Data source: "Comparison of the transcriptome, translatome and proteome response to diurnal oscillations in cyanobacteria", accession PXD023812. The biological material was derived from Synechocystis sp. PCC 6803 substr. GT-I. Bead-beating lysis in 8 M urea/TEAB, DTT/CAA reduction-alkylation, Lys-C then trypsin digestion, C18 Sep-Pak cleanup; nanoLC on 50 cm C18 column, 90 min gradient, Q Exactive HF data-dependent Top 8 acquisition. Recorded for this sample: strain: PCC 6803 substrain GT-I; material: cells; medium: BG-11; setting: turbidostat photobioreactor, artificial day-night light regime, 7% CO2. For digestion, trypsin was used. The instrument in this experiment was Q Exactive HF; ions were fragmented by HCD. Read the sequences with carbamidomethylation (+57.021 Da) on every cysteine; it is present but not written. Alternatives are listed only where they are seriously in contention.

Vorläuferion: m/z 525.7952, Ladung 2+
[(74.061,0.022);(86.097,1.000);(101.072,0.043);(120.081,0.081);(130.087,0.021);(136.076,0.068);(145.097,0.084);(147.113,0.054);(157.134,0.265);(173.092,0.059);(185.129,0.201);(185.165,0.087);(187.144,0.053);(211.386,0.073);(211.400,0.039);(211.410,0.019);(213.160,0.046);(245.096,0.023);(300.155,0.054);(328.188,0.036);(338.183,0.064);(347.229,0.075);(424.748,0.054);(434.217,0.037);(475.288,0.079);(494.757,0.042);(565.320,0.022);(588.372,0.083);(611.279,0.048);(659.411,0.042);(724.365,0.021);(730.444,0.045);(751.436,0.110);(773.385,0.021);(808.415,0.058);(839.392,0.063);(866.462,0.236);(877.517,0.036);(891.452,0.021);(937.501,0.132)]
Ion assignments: 147.113: y1 +K, 347.229: y3 +SL, 475.288: y4 +Q, 588.372: y5 +I, 751.436: y6 +Y, 866.462: y7 +N(deam), 937.501: y8 +A, 185.129: b2 +IA, 300.155: b3 +N(deam), 130.087: y1-NH3, 773.385: b7-H2O, 157.134: a2, 86.097: immonium L/I, 101.072: immonium Q, 136.076: immonium Y
Interpretation: IAN(deam)YIQSLK, almost certain, 99%
Chemical formula: C48H79N11O15
Error: +0.1 ppm
Share of listed intensity explained: 67%
Cleavages seen: 7 of 8
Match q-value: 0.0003
Protein: Small ribosomal subunit protein uS9 (rpsI, P73293)
Precursor neutral mass: 1049.576 Da